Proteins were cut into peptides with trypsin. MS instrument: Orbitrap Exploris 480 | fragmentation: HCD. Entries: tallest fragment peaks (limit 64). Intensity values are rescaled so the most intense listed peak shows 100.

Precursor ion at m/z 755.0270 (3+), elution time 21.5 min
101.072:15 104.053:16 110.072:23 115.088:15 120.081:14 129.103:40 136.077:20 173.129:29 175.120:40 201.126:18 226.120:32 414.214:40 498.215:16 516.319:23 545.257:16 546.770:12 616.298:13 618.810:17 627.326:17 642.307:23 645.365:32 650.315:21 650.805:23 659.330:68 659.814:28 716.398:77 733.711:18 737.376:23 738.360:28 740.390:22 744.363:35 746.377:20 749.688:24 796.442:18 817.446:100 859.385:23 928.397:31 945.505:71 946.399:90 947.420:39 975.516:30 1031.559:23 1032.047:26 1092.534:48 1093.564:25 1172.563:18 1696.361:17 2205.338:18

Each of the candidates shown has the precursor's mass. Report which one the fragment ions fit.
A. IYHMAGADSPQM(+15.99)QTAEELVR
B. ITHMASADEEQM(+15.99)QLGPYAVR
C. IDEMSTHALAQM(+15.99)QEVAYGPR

Answer: A
b and y ions that find a matching peak: 15 for A, 1 for B and 1 for C.

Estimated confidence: 99%
Marked peaks: 101.07 imm(Q) | 104.05 imm(M) | 110.07 imm(H) | 136.08 imm(Y) | 175.12 y1 | 226.12 PQ internal | 414.21 b3 | 516.32 y4 | 545.26 b4 | 546.77 y9(2+) | 616.30 b5 | 645.37 y5 | 650.32 y11-H2O(2+) | 650.81 y11-NH3(2+) | 659.33 y11(2+) | 716.40 y6 | 744.36 b7 | 817.45 y7 | 859.39 b8 | 928.40 b9-H2O | 945.51 y8 | 946.40 b9 | 1092.53 y9